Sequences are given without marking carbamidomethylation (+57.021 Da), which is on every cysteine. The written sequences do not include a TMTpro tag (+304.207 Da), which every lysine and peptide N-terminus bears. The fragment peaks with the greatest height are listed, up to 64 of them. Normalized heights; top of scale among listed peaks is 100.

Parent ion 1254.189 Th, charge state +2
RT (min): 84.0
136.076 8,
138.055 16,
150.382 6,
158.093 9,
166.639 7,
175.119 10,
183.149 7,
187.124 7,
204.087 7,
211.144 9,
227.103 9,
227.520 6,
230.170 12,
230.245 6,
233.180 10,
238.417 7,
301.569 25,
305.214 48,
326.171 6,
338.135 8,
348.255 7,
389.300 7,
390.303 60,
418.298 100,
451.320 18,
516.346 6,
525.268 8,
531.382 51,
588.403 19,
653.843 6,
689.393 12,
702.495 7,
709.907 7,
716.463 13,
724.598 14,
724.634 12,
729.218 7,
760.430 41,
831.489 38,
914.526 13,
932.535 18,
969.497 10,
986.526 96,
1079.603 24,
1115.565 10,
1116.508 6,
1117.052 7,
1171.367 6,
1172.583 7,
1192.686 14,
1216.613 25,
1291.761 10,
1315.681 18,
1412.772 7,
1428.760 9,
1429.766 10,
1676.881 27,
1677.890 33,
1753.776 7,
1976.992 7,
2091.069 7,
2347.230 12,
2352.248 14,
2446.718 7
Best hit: LLGQDTFLVTEPEAGGLLSSR (confidence 0.99)
Chemical formula: C105[13C]7H184N26[15N]2O36
Matched intensity: 70%
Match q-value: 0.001
Protein: Rho guanine nucleotide exchange factor 25 (Arhgef25, Q6P720)
Residues: 394-414
Measured neutral mass: 2506.363 Da
Stretches of unproven order: P12-E13, G15-S20
Explained peaks: y1 175.119, y7 689.393, y8 760.430, y10 986.526, y11 1115.565, y12 1216.613, y13 1315.681, y14 1428.760, y16 1676.881, y19 1976.992, b1 418.298, b2 531.382, b3 588.403, b4 716.463, b5 831.489, b6 932.535, b7 1079.603, b8 1192.686, b9 1291.761, y1-NH3 158.093, y10-NH3 969.497, b6-H2O 914.526, a1 390.303, int. EP 227.103, int. PEAGGL 525.268, tag ion 305.214, y14+i 1429.766, y16+i 1677.890

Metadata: The sample was taken from Rattus norvegicus. The sample: material: whole brain. Cleaved with trypsin. MS2 spectra: HCD, acquired on Orbitrap Fusion.